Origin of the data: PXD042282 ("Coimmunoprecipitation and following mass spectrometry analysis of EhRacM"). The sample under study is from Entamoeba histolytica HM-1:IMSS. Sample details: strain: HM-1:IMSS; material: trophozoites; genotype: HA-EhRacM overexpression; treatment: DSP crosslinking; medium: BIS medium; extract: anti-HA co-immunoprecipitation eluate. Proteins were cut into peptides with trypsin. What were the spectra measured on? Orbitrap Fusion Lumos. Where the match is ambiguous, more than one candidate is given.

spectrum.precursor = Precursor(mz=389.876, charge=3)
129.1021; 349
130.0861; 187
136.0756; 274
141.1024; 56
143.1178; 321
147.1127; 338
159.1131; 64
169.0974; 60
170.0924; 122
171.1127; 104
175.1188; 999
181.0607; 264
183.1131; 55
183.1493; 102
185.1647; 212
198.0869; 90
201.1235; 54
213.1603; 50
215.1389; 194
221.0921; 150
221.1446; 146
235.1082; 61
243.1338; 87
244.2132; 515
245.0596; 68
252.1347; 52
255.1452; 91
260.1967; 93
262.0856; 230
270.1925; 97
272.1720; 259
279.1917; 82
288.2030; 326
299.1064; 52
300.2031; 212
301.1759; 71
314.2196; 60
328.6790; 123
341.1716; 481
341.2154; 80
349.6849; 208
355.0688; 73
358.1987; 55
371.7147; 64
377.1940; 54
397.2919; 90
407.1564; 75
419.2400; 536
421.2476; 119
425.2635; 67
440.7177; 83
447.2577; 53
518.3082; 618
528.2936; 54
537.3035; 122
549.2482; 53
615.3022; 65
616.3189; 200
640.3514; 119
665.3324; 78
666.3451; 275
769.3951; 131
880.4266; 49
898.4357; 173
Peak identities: 129.1021 = a2; 175.1188 = y1; 255.1452 = y4-NH3 2+; 270.1925 = y2-H2O; 288.2030 = y2; 425.2635 = y3; 440.7177 = b8 2+; 640.3514 = y5; 769.3951 = y6; 880.4266 = b8; 898.4357 = y7
Possible peptides: {"VGLEENTHIR": "99%"}
Elemental formula: C49H82N16O17 | Backbone bonds with an ion: 6 of 9 | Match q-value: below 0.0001 | Protein match: Uncharacterized protein (EHI_188170, C4M191) | Organism: Entamoeba histolytica | Observed mass: 1166.606 Da | Residues the ladder does not order: V1-L3, N6-T7